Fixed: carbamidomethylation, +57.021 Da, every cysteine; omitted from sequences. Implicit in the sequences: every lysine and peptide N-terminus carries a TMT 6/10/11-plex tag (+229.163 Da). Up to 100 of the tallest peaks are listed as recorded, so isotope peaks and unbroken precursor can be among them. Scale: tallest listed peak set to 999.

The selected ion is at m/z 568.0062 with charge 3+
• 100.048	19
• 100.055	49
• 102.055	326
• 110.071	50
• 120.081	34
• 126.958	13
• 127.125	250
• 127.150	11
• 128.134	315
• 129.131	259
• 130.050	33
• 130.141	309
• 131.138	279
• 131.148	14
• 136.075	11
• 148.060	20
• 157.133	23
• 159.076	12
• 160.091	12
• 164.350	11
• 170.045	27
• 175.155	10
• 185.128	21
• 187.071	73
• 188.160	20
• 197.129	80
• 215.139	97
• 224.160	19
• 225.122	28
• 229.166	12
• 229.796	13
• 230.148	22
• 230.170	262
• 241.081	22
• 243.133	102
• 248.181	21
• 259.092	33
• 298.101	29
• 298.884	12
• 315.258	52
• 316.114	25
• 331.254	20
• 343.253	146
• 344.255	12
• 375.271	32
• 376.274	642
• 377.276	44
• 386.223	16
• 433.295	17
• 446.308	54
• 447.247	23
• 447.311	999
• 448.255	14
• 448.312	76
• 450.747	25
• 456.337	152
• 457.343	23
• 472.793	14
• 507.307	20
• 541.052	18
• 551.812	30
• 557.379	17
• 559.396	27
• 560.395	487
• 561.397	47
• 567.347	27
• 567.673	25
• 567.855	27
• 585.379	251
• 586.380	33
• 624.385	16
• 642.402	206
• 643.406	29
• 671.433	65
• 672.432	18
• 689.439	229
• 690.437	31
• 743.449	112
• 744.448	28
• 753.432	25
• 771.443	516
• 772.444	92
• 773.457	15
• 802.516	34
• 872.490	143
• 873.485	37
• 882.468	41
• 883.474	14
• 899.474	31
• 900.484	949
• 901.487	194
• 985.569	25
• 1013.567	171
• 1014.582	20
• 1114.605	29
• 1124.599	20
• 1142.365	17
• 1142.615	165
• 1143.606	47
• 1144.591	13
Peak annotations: immonium E at 102.06 | reporter at 127.13 | reporter at 128.13 | reporter at 129.13 | reporter at 130.14 | reporter at 131.14 | reporter at 131.15 | internal-LA-CO at 157.13 | internal-EG-CO at 159.08 | internal-LA at 185.13 | internal-EG at 187.07 | internal-LE-CO at 215.14 | y2 2+ at 224.16 | internal-LE-H2O at 225.12 | intact tag at 230.17 | internal-EE-H2O at 241.08 | internal-LE at 243.13 | internal-EE at 259.09 | internal-EGE-H2O at 298.10 | a1 at 315.26 | internal-EGE at 316.11 | b1 at 343.25 | b1 isotope at 344.26 | y1 at 376.27 | y1 isotope at 377.28 | y2 at 447.31 | y2 isotope at 448.31 | b2 at 456.34 | b2 isotope at 457.34 | a3 at 557.38 | y3 at 560.40 | y3 isotope at 561.40 | b3 at 585.38 | b3 isotope at 586.38 | b4-H2O at 624.39 | b4 at 642.40 | b4 isotope at 643.41 | y4-H2O at 671.43 | y4-H2O isotope at 672.43 | y4 at 689.44 | y4 isotope at 690.44 | a5 at 743.45 | a5 isotope at 744.45 | b5-H2O at 753.43 | b5 at 771.44 | b5 isotope at 772.44 | y5 at 802.52 | a6 at 872.49 | b6-H2O at 882.47 | b6-H2O isotope at 883.47 | b6 at 900.48 | b6 isotope at 901.49 | a7 at 985.57 | b7 at 1013.57 | b8-H2O at 1124.60 | b8 at 1142.62
Possible sequences:
1. LLEGEELELAK [firm, 99%]
Chemical formula: C71[13C]8H134N14[15N]2O24 | Calculated monoisotopic mass: 1700.9966 Da | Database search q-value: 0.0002 | Stretches of unproven order: none

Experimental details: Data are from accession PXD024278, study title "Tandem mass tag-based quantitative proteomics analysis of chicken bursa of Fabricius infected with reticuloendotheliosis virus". Species: Gallus gallus. Recorded for this sample: strain: specific-pathogen-free chicken; material: bursa of Fabricius; fraction: 5. The proteins underwent trypsin digestion. Mass spectrometer Q Exactive Plus, fragmentation HCD.